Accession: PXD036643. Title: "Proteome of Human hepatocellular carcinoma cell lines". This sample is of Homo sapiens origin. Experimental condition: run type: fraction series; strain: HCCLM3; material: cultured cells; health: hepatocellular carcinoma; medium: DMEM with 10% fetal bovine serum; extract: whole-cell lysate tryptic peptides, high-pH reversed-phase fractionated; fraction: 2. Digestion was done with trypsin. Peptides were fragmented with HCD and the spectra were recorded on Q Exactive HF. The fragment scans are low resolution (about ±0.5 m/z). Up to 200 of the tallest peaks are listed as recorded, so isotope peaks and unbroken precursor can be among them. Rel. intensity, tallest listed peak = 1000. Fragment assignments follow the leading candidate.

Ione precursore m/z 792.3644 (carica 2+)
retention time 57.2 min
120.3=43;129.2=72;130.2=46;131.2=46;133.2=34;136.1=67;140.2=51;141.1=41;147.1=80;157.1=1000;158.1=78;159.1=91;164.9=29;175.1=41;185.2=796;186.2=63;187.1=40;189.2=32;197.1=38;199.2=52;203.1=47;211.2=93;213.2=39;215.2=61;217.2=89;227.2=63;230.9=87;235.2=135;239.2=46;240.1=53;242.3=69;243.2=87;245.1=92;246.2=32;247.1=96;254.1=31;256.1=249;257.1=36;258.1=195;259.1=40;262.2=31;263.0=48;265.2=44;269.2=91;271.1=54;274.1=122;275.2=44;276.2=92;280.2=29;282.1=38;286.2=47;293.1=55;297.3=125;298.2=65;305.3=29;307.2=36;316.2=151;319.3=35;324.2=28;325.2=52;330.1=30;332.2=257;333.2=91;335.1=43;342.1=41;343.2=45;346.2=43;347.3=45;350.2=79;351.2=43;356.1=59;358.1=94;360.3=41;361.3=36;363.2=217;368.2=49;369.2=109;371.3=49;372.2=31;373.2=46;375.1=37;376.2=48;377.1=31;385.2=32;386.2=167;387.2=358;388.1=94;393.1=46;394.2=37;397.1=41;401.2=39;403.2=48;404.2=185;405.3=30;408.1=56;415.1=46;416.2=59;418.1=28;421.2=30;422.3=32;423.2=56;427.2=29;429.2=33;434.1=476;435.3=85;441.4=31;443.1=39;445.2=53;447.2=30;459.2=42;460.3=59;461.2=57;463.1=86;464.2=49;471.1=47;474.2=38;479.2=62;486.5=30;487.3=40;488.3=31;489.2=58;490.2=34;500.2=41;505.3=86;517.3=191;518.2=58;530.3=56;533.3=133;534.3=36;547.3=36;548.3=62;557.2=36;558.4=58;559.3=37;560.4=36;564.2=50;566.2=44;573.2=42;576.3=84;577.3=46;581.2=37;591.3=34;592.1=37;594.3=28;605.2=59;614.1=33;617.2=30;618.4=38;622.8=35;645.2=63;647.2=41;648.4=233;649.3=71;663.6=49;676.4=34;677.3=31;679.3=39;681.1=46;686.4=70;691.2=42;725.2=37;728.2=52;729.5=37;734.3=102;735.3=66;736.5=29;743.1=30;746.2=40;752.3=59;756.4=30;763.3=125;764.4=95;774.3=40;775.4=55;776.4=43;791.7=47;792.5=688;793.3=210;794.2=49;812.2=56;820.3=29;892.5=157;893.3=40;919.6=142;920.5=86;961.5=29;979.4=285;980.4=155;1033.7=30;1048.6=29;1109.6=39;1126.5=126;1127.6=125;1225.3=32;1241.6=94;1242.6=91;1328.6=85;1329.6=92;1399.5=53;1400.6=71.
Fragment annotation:
* 147.1 = y1
* 157.1 = a2
* 185.2 = b2
* 256.1 = b3
* 258.1 = y2-18
* 276.2 = y2
* 325.2 = b4-18
* 343.2 = b4
* 386.2 = y3-18
* 387.2 = y3-17
* 388.1 = y3-17 iso1
* 404.2 = y3
* 405.3 = y3 iso1
* 500.2 = y4-17
* 517.3 = y4
* 518.2 = y4 iso1
* 648.4 = y5
* 649.3 = y5 iso1
* 763.3 = y6
* 892.5 = y7
* 893.3 = y7 iso1
* 979.4 = y8
* 980.4 = y8 iso1
* 1126.5 = y9
* 1241.6 = y10
* 1242.6 = y10 iso1
* 1328.6 = y11
* 1399.5 = y12
Suggested sequence: ALASDFSEDMLQEK (confidence 99%)
Modified residues: none | Formula: C67H106N16O26S | Calculated mass: 1582.7185 Da | Precursor mass error: -2.7 ppm | Explained intensity: 33% | Peptide ends: one end was not made by the enzyme | Stretches of unproven order: A1-L2